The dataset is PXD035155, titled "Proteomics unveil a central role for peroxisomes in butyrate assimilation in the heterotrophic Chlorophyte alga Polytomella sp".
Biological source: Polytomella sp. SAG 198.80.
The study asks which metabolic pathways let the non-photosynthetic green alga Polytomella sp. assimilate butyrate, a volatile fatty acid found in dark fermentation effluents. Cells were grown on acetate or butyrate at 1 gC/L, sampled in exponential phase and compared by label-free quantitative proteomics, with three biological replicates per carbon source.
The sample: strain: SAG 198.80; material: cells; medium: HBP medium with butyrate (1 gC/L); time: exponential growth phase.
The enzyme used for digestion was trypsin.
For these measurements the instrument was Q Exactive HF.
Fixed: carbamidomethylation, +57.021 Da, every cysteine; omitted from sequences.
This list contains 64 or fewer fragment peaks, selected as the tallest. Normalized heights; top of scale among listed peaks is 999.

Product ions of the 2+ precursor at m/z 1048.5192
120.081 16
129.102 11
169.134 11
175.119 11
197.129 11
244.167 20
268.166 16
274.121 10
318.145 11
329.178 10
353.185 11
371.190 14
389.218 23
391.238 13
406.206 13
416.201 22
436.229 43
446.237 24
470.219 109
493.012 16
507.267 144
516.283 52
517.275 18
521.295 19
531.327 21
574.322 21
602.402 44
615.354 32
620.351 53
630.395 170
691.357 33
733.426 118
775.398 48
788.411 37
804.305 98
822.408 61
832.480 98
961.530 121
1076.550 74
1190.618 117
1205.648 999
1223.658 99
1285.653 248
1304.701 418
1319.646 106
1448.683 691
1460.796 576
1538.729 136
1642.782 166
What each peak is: 175.119 (y1+); 436.229 (y4+); 507.267 (y5+); 620.351 (y6+); 733.426 (y7+); 961.530 (y9+); 1190.618 (y11+); 1319.646 (y12+); 1448.683 (y13+); 274.121 (b2+); 1642.782 (b14-H2O+); 389.218 (IAGF internal); 120.081 (imm(F))
Peptide call: CLNFIEENDEVLIAGFGR [90%]
Molecular formula: C92H142N24O30S | Mass error: +9.3 ppm | Explained intensity: 31% | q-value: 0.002 | Observed mass: 2095.024 Da | Residues the ladder does not order: C1-L2, N3-I5, N8-D9, E10-V11, G15-G17